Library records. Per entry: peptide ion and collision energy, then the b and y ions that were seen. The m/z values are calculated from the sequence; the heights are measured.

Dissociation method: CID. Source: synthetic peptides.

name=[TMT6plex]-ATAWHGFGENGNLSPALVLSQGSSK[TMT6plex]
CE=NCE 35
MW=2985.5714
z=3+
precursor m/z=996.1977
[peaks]
[1671.81,7] = b14
[1584.78,5] = b13
[1515.89,2] = y13
[1471.69,2] = b12
[1402.81,14] = y12
[1357.65,3] = b11
[1343.69,2] = y24++
[1315.78,38] = y11
[1306.16,10] = b24++
[1300.63,5] = b10
[1293.17,5] = y23++
[1262.64,7] = b23++
[1257.65,5] = y22++
[1218.73,10] = y10
[1190.62,14] = b21++
[1186.58,7] = b9
[1164.61,5] = y21++
[1147.69,10] = y9
[1126.59,17] = b20++
[1096.08,5] = y20++
[1083.07,19] = b19++
[1067.57,3] = y19++
[1057.54,3] = b8
[1034.60,28] = y8
[1026.53,52] = b18++
[1000.52,5] = b7
[976.99,22] = b17++
[965.53,100] = y17++
[935.54,52] = y7
[920.45,21] = b16++
[901.00,7] = y16++
[884.93,7] = b15++
[853.45,12] = b6
[843.98,7] = y15++
[836.41,50] = b14++
[822.45,50] = y6
[815.47,7] = y14++
[796.43,19] = b5
[792.89,52] = b13++
[758.45,7] = y13++
[736.35,41] = b12++
[735.42,22] = y5
[701.91,10] = y12++
[679.33,7] = b11++
[659.37,10] = b4
[658.39,9] = y11++
[650.82,9] = b10++
[609.87,14] = y10++
[607.36,22] = y4
[593.80,5] = b9++
[574.35,5] = y9++
[550.34,9] = y3
[529.27,5] = b8++
[517.81,3] = y8++
[500.76,3] = b7++
[473.29,9] = b3
[468.27,3] = y7++
[463.31,7] = y2
[427.23,3] = b6++
[376.28,22] = y1
//

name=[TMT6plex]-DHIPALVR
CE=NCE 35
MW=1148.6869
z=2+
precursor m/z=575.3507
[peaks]
[975.58,34] = b7
[876.51,18] = b6
[805.50,94] = y7
[763.43,7] = b5
[692.39,3] = b4
[668.45,23] = y6
[595.34,66] = b3
[555.36,100] = y5
[488.29,11] = b7++
[482.26,51] = b2
[458.31,6] = y4
[438.76,30] = b6++
[403.26,7] = y7++
[387.27,3] = y3
[382.22,44] = b5++
[346.70,3] = b4++
[345.20,76] = b1
[274.19,6] = y2
[229.66,22] = y4++
[175.12,16] = y1
//

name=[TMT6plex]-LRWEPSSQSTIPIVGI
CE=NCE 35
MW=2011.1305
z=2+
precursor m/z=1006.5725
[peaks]
[1724.95,2] = b13
[1669.89,1] = y15
[1514.82,60] = b11
[1513.79,4] = y14
[1401.73,6] = b10
[1300.68,4] = b9
[1213.65,5] = b8
[1198.67,5] = y12
[1101.61,2] = y11
[1085.59,3] = b7
[941.03,17] = b15++
[927.55,10] = y9
[912.51,100] = b14++
[911.53,8] = b5
[862.98,64] = b13++
[835.45,3] = y15++
[814.48,20] = b4
[806.44,25] = b12++
[799.49,4] = y8
[757.91,56] = b11++
[712.46,6] = y7
[701.37,26] = b10++
[685.43,5] = b3
[650.85,6] = b9++
[611.41,4] = y6
[607.33,2] = b8++
[499.36,5] = b2
[498.33,16] = y5
[343.25,2] = b1
//

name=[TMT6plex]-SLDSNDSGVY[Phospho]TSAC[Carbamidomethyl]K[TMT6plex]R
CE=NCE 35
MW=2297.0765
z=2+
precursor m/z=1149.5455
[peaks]
[1868.80,2] = y14
[1753.78,26] = y13
[1666.75,1] = y12
[1552.70,2] = y11
[1535.65,2] = b12
[1448.61,1] = b11
[1437.68,62] = y10
[1350.64,7] = y9
[1347.57,4] = b10
[1293.62,2] = y8
[1194.55,6] = y7
[1104.54,23] = b9
[1062.49,10] = b15++
[1005.47,4] = b8
[951.52,9] = y6
[948.45,8] = b7
[934.91,3] = y14++
[877.39,15] = y13++
[861.42,100] = b6
[850.48,8] = y5
[833.88,2] = y12++
[776.86,1] = y11++
[763.44,8] = y4
[746.39,8] = b5
[719.34,6] = y10++
[692.41,4] = y3
[675.83,2] = y9++
[632.35,4] = b4
[545.31,65] = b3
[532.38,3] = y2
[430.29,5] = b2
//

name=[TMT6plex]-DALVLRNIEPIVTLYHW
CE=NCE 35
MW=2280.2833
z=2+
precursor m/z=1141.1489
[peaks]
[1940.14,50] = b15
[1937.10,2] = y16
[1866.06,1] = y15
[1777.08,21] = b14
[1752.98,3] = y14
[1663.99,9] = b13
[1653.91,2] = y13
[1562.95,38] = b12
[1540.83,3] = y12
[1463.88,14] = b11
[1384.73,8] = y11
[1270.68,2] = y10
[1253.74,63] = b9
[1157.60,4] = y9
[1124.70,16] = b8
[1039.10,100] = b16++
[1028.56,41] = y8
[1011.61,12] = b7
[970.57,95] = b15++
[969.05,62] = y16++
[933.54,11] = y15++
[931.50,2] = y7
[897.57,8] = b6
[889.04,42] = b14++
[876.99,8] = y14++
[832.50,58] = b13++
[827.46,3] = y13++
[818.42,12] = y6
[781.98,37] = b12++
[741.47,4] = b5
[732.44,14] = b11++
[719.35,16] = y5
[692.87,11] = y11++
[675.90,8] = b10++
[628.39,10] = b4
[627.37,11] = b9++
[618.30,9] = y4
[562.85,2] = b8++
[529.32,3] = b3
[514.78,3] = y8++
[505.22,14] = y3
[416.23,6] = b2
[345.20,8] = b1
[342.16,14] = y2
//

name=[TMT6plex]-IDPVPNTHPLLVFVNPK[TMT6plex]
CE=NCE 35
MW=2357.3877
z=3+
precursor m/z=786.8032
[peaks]
[1255.80,56] = y9
[1158.74,7] = y8
[1103.60,52] = b8
[1045.66,22] = y7
[1008.58,8] = y16++
[992.07,3] = b16++
[966.55,26] = b7
[951.06,36] = y15++
[943.54,51] = b15++
[932.58,53] = y6
[886.52,55] = b14++
[865.50,7] = b6
[853.00,14] = y13++
[836.98,60] = b13++
[833.51,91] = y5
[763.45,93] = b12++
[751.46,2] = b5
[747.46,2] = y11++
[713.92,97] = b11++
[686.44,60] = y4
[657.37,55] = b10++
[654.40,46] = b4
[587.37,65] = y3
[579.88,3] = y8++
[555.33,2] = b3
[473.33,100] = y2
[458.28,69] = b2
[376.28,27] = y1
[343.25,6] = b1
//

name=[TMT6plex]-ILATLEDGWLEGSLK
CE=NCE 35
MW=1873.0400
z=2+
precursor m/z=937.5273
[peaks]
[1727.94,3] = b14
[1614.86,11] = b13
[1531.80,46] = y14
[1527.83,6] = b12
[1470.80,32] = b11
[1418.72,31] = y13
[1347.68,27] = y12
[1341.76,26] = b10
[1246.63,12] = y11
[1228.68,43] = b9
[1133.55,17] = y10
[1042.60,52] = b8
[1004.50,25] = y9
[985.58,89] = b7
[889.48,100] = y8
[870.55,49] = b6
[832.46,14] = y7
[766.40,10] = y14++
[741.51,25] = b5
[709.86,4] = y13++
[674.34,3] = y12++
[646.38,14] = y6
[628.42,23] = b4
[623.82,3] = y11++
[567.28,2] = y10++
[533.29,19] = y5
[527.38,51] = b3
[456.34,44] = b2
[445.24,1] = y8++
[416.73,1] = y7++
[404.25,17] = y4
[347.23,3] = y3
[343.25,42] = b1
//

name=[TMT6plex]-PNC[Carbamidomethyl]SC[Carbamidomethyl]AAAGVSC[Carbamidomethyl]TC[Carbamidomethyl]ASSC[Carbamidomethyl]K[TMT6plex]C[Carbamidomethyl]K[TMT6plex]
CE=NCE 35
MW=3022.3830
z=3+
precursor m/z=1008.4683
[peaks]
[1962.93,4] = y13
[1883.77,2] = b16
[1806.84,15] = y11
[1796.74,4] = b15
[1719.81,4] = y10
[1565.67,6] = b13
[1559.77,8] = y9
[1464.62,10] = b12
[1458.73,12] = y8
[1324.56,25] = b20++
[1304.59,15] = b11
[1298.70,23] = y7
[1292.07,17] = y19++
[1244.55,19] = b19++
[1227.66,38] = y6
[1217.56,50] = b10
[1212.05,27] = y18++
[1168.54,17] = y17++
[1140.63,33] = y5
[1118.49,35] = b9
[1088.52,12] = y16++
[1061.47,42] = b8
[1053.59,35] = y4
[1053.00,17] = y15++
[1017.49,6] = y14++
[990.43,88] = b7
[981.97,100] = y13++
[953.46,27] = y12++
[919.40,50] = b6
[903.92,77] = y11++
[893.56,21] = y3
[860.41,25] = y10++
[848.36,23] = b5
[780.39,19] = y9++
[729.87,29] = y8++
[688.33,10] = b4
[649.85,21] = y7++
[614.33,12] = y6++
[601.30,12] = b3
[570.82,19] = y5++
[536.31,21] = y2
[527.30,8] = y4++
[447.29,6] = y3++
[441.27,10] = b2
[376.28,17] = y1
//

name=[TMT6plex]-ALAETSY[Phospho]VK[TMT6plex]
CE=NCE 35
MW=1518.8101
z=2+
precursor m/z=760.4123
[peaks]
[1219.62,42] = y8
[1144.55,53] = b8
[1106.53,83] = y7
[1045.48,17] = b7
[1035.50,9] = y6
[906.45,95] = y5
[805.41,40] = y4
[802.45,14] = b6
[718.37,18] = y3
[715.42,33] = b5
[614.37,100] = b4
[610.31,2] = y8++
[485.33,69] = b3
[475.34,25] = y2
[453.73,2] = y5++
[414.29,75] = b2
[376.28,70] = y1
[301.21,49] = b1
//

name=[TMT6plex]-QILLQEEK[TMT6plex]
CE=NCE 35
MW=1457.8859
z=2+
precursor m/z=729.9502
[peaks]
[1101.67,64] = y7
[1083.62,38] = b7
[988.59,81] = y6
[954.58,36] = b6
[875.50,83] = y5
[825.54,36] = b5
[762.42,57] = y4
[697.48,70] = b4
[634.36,51] = y3
[584.40,100] = b3
[505.32,46] = y2
[471.31,76] = b2
[438.26,1] = y5++
[376.28,48] = y1
[358.23,78] = b1
//

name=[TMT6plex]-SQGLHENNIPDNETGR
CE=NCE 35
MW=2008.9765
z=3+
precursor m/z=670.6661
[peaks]
[1258.57,2] = y11
[1222.64,2] = b9
[1129.52,6] = y10
[1015.48,4] = y9
[918.44,3] = b15++
[901.44,8] = y8
[889.93,1] = b14++
[881.47,4] = b6
[839.41,4] = b13++
[788.35,100] = y7
[774.88,2] = b12++
[752.43,6] = b5
[717.86,8] = b11++
[698.32,3] = y12++
[691.30,2] = y6
[660.35,1] = b10++
[615.37,11] = b4
[611.82,91] = b9++
[576.27,13] = y5
[565.27,2] = y10++
[555.28,63] = b8++
[502.28,2] = b3
[498.26,9] = b7++
[462.23,1] = y4
[445.26,1] = b2
[441.24,10] = b6++
[394.68,3] = y7++
[376.72,8] = b5++
[333.19,3] = y3
//

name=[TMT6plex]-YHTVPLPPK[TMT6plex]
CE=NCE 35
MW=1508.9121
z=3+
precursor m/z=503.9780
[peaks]
[940.55,9] = b6
[780.52,9] = y5
[730.41,56] = b4
[683.47,2] = y4
[631.34,3] = b3
[570.38,28] = y3
[519.30,5] = b7++
[473.33,14] = y2
[470.78,46] = b6++
[440.30,2] = y6++
[414.23,4] = b5++
[390.76,66] = y5++
[376.28,5] = y1
[365.71,12] = b4++
[316.17,3] = b3++
[285.69,100] = y3++
[237.17,3] = y2++
//

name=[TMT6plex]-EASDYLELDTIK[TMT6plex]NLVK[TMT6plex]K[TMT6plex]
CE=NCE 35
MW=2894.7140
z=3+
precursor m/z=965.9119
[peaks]
[1746.15,1] = y9
[1631.12,2] = y8
[1530.07,1] = y7
[1479.74,1] = b11
[1416.99,5] = y6
[1366.66,3] = b10
[1269.26,13] = y16++
[1265.61,37] = b9
[1260.73,16] = b16++
[1233.74,11] = y15++
[1190.23,7] = y14++
[1150.58,6] = b8
[1132.71,53] = y13++
[1082.10,12] = b15++
[1059.73,17] = y5
[1051.18,10] = y12++
[1037.50,17] = b7
[1032.57,13] = b14++
[994.64,5] = y11++
[976.02,13] = b13++
[945.69,11] = y4
[930.12,19] = y10++
[919.00,18] = b12++
[908.46,19] = b6
[873.58,10] = y9++
[832.60,12] = y3
[816.06,100] = y8++
[795.37,12] = b5
[765.54,5] = y7++
[733.53,17] = y2
[709.00,10] = y6++
[632.31,35] = b4
[530.37,2] = y5++
[517.28,2] = b3
[473.35,5] = y4++
[430.25,5] = b2
[416.80,1] = y3++
[376.28,11] = y1
[367.27,1] = y2++
[359.21,5] = b1
//